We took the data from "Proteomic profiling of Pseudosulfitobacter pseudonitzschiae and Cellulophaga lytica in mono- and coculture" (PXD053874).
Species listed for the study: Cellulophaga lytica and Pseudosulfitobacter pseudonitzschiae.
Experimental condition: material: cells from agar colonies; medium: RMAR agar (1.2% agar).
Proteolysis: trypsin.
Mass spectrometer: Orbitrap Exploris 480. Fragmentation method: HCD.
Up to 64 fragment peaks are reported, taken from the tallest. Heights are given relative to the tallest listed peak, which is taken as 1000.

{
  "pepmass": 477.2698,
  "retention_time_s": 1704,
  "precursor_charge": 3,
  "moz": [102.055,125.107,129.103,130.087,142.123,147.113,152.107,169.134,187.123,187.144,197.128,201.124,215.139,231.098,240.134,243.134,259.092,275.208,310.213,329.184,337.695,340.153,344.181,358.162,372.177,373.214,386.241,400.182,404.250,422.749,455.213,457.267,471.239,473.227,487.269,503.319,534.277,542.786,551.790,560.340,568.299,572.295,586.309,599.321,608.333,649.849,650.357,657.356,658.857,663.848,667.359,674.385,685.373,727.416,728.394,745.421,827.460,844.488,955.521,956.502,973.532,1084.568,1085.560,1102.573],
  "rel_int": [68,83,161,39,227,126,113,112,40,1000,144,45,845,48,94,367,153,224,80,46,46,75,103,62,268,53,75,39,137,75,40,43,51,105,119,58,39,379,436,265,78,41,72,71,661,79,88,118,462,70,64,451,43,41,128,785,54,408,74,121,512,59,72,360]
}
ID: LTLEEVANGVEKK
Confidence: 99%
Formula: C62H108N16O22 | Monoisotopic mass: 1428.7824 Da | Precursor mass error: +3.6 ppm | Matched intensity: 90% | Backbone bonds with an ion: 12 of 12 | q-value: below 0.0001 | Source protein: Chaperone protein DnaJ (dnaJ, F0RHQ9) | Location: 131-143 | Protein's organism: Cellulophaga lytica | Precursor neutral mass: 1428.788 Da | Stretches of unproven order: none
Fragment assignments: 102.055: imm(E), 129.103: y1-H2O+, 130.087: y1-NH3+, 147.113: y1+, 187.144: a2+, 197.128: b2-H2O+, 215.139: b2+, 231.098: int. EE-CO, 243.134: int. LE, 259.092: int. EE, 275.208: y2+, 310.213: b3-H2O+, 329.184: y6-NH3++, 337.695: y6++, 340.153: int. EEV-H2O, 344.181: int. TLE, 358.162: int. EEV, 372.177: int. LEE, 373.214: y7++, 386.241: y3-H2O+, 400.182: int. NGVE, 404.250: y3+, 422.749: y8++, 457.267: b4+, 473.227: int. TLEE, 487.269: y9++, 503.319: y4+, 542.786: y10-H2O++, 551.790: y10++, 560.340: y5+, 568.299: b5-H2O+, 586.309: b5+, 608.333: y11++, 649.849: y12-H2O++, 650.357: y12-H2O++ 13C, 657.356: y6-NH3+, 658.857: y12++, 674.385: y6+, 685.373: b6+, 727.416: y7-H2O+, 728.394: y7-NH3+, 745.421: y7+, 827.460: y8-NH3+, 844.488: y8+, 955.521: y9-H2O+, 956.502: y9-NH3+, 973.532: y9+, 1084.568: y10-H2O+, 1102.573: y10+